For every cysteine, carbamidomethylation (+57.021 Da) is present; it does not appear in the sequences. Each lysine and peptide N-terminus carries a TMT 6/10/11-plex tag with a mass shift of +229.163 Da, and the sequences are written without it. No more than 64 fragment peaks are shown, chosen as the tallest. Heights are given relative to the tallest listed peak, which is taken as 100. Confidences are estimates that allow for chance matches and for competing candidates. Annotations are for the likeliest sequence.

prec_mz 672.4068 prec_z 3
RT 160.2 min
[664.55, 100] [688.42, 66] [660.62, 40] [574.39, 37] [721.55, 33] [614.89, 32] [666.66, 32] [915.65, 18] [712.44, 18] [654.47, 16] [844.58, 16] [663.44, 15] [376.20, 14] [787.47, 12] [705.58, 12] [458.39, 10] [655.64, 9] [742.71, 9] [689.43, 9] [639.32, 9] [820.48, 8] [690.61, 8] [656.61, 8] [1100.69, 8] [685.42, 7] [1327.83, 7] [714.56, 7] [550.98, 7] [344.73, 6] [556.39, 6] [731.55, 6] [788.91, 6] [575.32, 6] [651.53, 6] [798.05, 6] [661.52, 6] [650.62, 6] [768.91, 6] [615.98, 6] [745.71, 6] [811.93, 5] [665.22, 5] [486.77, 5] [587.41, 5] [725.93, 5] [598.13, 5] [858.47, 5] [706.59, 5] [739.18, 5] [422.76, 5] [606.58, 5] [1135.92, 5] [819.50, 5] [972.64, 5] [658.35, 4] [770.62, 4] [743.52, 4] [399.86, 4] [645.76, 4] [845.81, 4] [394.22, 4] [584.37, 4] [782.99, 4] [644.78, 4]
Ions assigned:
  344.73 y4(2+)
  376.20 y1
  458.39 y6(2+) or b6(2+)
  574.39 y3
  575.32 y3 iso1
  584.37 b3
  614.89 b9(2+)
  664.55 b10(2+)
  666.66 parent-H2O(3+)
  688.42 y4
  689.43 y4 iso1
  712.44 b11-H2O(2+)
  714.56 b4-NH3
  721.55 b11(2+)
  731.55 b4
  787.47 y5
  820.48 b13(2+)
  844.58 b5
  915.65 b6 or y6
  972.64 b7
  1327.83 b10
Candidates, best first:
  LLQFLAGQQVNPTK, probability 99%
Modified residues: only the fixed ones; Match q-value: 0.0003; Protein's organism: Homo sapiens; Order taken from the database: L1-Q3, A6-G7, P12-T13

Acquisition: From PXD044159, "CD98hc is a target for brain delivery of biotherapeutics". Sampled organism(s): Homo sapiens. The proteins underwent trypsin digestion. Acquisition: CID on Orbitrap Fusion. MS2 resolution: low (0.5 m/z tolerance).